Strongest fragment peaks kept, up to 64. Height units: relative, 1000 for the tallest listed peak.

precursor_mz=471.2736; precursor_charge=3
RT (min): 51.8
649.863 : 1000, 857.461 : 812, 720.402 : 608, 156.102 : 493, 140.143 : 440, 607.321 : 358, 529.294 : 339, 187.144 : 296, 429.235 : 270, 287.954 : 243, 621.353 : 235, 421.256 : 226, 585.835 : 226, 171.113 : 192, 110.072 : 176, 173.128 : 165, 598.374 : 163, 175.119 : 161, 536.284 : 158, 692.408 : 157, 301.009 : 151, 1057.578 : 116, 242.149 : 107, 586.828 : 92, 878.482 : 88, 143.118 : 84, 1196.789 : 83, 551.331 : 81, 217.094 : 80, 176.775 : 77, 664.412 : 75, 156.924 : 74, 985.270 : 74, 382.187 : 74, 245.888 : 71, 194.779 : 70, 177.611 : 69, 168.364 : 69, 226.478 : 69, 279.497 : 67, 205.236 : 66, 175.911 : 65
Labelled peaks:
* 175.119 = y1
* 421.256 = y3
* 536.284 = y4
* 607.321 = y5
* 720.402 = y6
* 857.461 = y7
* 429.235 = y7 2+
* 1057.578 = y8
* 529.294 = y8 2+
* 585.835 = y9 2+
* 621.353 = y10 2+
* 649.863 = y11 2+
* 171.113 = b2
* 242.149 = b3
* 692.408 = b6
* 143.118 = a2
* 664.412 = a6
* 110.072 = imm(H)
Matches:
- IGALK[Lactyl]HLADFVR (fairly high)
Calculated monoisotopic mass: 1410.7983 Da; Precursor error: +0.5 ppm; Matched intensity: 62%; Measured neutral mass: 1410.799 Da

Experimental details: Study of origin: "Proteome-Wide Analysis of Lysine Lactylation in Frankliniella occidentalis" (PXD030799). Taxon: Frankliniella sp. BIOUG14947-G11. Survey of lysine lactylation across the proteome of the western flower thrips, a vector of plant viruses. Whole thrips proteins were digested and lactylated peptides were enriched with an anti-lactyllysine antibody; there are no experimental groups. Sample conditions: material: whole insect; extract: anti-lactyllysine immunoaffinity enrichment. The peptides come from proteins digested with trypsin. Instrument = Q Exactive HF; fragmentation = HCD.